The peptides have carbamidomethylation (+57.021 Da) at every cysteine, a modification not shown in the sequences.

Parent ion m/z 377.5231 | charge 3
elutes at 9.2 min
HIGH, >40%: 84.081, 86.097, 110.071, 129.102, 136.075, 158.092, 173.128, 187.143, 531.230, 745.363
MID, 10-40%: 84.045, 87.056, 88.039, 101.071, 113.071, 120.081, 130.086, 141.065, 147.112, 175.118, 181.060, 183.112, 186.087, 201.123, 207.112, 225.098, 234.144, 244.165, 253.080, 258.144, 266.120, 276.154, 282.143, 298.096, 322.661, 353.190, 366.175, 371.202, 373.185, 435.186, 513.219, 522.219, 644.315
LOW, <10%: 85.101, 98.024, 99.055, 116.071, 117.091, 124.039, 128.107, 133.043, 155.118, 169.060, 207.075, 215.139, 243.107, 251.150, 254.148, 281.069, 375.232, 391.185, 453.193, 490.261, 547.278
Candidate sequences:
* NATVTICHSK [99%]
PTMs: only the fixed ones
Calculated monoisotopic mass: 1129.5550 Da
Precursor error: -6.6 ppm
Intensity explained: 46%
Cleavages seen: 7 of 9
From protein: Bifunctional protein FolD (folD, A0A0K2G8C4)
Species: Nitrospira moscoviensis
Measured neutral mass: 1129.547 Da
Marked peaks:
84.08,imm(K-NH3)
86.10,imm(L/I)
87.06,a1
110.07,imm(H)
129.10,y1-H2O
130.09,y1-NH3
133.04,imm(C(cam))
147.11,y1
158.09,a2
169.06,b2-NH3
186.09,b2
234.14,y2
266.12,y4²⁺
322.66,y5²⁺
353.19,y3-H2O
371.20,y3
373.19,y6²⁺
513.22,y4-H2O
531.23,y4
644.32,y5
745.36,y6

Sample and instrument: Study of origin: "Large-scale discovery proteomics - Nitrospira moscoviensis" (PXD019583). The specimen is from Nitrospira moscoviensis. Sample conditions: run type: fraction series; strain: M-1; genome: NZ_CP011801.1; material: cells; medium: NOB mineral salts medium with nitrite; setting: membrane bioreactor, steady state; extract: soluble protein fraction, high pH reversed-phase fractionated; fraction: high pH fraction 8. Protein cleavage by trypsin. MS/MS acquired on Q Exactive.